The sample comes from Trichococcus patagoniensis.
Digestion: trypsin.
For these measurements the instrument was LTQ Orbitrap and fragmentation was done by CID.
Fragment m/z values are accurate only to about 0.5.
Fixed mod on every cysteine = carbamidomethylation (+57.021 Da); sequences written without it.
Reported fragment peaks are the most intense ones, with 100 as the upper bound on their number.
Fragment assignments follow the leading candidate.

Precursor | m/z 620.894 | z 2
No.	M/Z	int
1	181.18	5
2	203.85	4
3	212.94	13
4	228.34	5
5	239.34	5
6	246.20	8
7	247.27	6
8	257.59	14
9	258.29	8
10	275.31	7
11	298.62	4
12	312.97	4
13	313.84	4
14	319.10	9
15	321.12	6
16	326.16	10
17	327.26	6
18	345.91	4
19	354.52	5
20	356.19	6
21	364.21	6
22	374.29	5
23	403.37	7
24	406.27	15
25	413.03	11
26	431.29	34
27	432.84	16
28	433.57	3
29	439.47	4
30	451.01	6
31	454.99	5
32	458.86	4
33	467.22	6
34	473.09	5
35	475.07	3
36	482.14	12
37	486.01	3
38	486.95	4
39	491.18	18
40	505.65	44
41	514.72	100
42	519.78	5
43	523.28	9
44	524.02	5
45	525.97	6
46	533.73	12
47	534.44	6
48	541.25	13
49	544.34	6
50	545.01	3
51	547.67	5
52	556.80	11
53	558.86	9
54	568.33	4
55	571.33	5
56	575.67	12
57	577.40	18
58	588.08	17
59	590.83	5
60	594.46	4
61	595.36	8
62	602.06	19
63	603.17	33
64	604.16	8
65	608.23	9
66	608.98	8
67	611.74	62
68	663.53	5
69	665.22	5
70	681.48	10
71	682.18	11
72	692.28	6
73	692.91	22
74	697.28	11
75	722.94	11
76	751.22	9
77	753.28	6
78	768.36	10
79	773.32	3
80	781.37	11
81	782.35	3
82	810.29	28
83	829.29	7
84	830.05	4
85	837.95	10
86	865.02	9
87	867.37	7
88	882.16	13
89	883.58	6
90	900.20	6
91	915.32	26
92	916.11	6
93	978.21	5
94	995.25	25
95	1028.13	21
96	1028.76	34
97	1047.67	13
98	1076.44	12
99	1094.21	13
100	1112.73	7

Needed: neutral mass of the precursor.
1239.773 Da [(m/z − 1.00728) × 2].

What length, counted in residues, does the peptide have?
Length: 11 residues.

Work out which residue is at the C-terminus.
Lysine, written K.

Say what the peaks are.
  212.94 b2
  326.16 b3
  413.03 y4-18
  431.29 y4
  454.99 b4-18
  473.09 b4
  505.65 y9-18^2
  514.72 y9^2
  611.74 precursor-18^2
  681.48 y6
  697.28 b6
  751.22 y7-17
  768.36 y7
  810.29 b7
  867.37 b8
  915.32 y8
  995.25 b9
  1028.76 y9
  1076.44 b10-18

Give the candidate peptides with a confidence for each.
  VILFSHLGKVK - 99%

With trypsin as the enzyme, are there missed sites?
The peptide has 1, after K9.